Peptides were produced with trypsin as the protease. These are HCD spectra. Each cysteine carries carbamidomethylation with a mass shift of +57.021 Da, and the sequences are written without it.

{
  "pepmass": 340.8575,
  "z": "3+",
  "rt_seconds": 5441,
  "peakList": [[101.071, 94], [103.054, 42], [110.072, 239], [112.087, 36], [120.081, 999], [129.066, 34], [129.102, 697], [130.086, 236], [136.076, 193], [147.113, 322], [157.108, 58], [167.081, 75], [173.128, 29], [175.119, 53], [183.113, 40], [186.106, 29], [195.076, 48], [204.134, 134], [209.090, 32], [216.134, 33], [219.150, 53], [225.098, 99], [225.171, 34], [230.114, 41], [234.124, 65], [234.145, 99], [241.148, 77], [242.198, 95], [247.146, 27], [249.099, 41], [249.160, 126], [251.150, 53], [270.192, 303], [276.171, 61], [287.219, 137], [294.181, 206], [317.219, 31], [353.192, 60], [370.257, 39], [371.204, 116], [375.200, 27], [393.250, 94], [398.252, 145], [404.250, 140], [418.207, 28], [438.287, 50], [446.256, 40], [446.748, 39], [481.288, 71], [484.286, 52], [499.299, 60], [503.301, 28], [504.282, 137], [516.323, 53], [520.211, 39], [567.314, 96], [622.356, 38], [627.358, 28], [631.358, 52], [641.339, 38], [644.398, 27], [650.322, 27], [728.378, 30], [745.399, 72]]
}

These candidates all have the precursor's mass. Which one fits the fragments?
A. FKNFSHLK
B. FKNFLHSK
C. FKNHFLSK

B
Matched fragment ions of the b and y series: 5 for A, 8 for B and 5 for C.

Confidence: confident
Fragment ions: 120.081 = immonium F; 129.102 = y1-H2O; 147.113 = y1; 110.072 = immonium H; 130.086 = y1-NH3; 371.204 = y3; 234.145 = y2; 745.399 = y6; 276.171 = b2; 353.192 = y3-H2O; 631.358 = y5; 484.286 = y4; 216.134 = y2-H2O; 728.378 = y6-NH3; 186.106 = y3^2; 503.301 = internal-KNFL; 375.200 = internal-NFL